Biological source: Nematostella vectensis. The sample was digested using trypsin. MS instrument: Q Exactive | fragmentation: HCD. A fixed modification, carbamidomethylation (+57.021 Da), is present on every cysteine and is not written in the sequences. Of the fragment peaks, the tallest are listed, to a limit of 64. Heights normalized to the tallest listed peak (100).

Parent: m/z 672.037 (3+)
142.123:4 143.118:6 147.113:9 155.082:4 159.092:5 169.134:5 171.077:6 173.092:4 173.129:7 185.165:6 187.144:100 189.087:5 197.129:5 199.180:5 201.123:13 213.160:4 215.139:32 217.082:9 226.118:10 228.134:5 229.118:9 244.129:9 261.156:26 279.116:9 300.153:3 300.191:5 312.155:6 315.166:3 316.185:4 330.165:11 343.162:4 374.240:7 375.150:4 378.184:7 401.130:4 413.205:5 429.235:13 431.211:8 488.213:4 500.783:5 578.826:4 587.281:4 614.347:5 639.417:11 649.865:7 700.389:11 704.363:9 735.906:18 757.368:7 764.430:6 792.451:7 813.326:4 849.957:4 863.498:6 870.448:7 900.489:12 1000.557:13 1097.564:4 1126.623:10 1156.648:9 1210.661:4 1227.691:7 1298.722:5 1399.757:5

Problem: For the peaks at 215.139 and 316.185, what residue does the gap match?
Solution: The step is 101.046; threonine (T) has residue mass 101.048 and matches it.

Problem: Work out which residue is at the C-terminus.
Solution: K = lysine.

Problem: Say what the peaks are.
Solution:
- y1, 147.11
- y2, 261.16
- y3, 374.24
- y6, 764.43
- y7, 863.50
- y8, 1000.56
- y8^2+, 500.78
- y10, 1156.65
- y10^2+, 578.83
- y11, 1227.69
- y11^2+, 614.35
- y12, 1298.72
- y12^2+, 649.87
- y13, 1399.76
- y13^2+, 700.39
- y14^2+, 735.91
- y15^2+, 792.45
- y16^2+, 849.96
- y17^2+, 900.49
- b2, 215.14
- b3, 316.19
- b4, 431.21
- y2-NH3, 244.13
- y11-NH3, 1210.66
- b2-H2O, 197.13
- b4-H2O, 413.21
- a2, 187.14
- internal-AT-H2O, 155.08
- internal-AT, 173.09
- internal-TD-CO, 189.09
- internal-DI-CO, 201.12
- internal-TD, 217.08
- internal-IN, 228.13
- internal-DI, 229.12
- internal-DIA, 300.15
- internal-LTD-H2O, 312.16
- internal-ATAA, 315.17
- internal-LTD, 330.17

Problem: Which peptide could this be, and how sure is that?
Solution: TLTDIATAAGVHVNYLINK, near certain, 99%

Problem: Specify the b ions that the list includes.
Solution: b2, b3 and b4.

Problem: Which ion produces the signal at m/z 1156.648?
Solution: m/z: 1156.648 | Ion: y10 | Description: the last 10 residues (GVHVNYLINK), charge 1+

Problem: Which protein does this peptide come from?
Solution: Adenosine kinase (NEMVEDRAFT_v1g163941, A7RXR7), residues 106 to 124.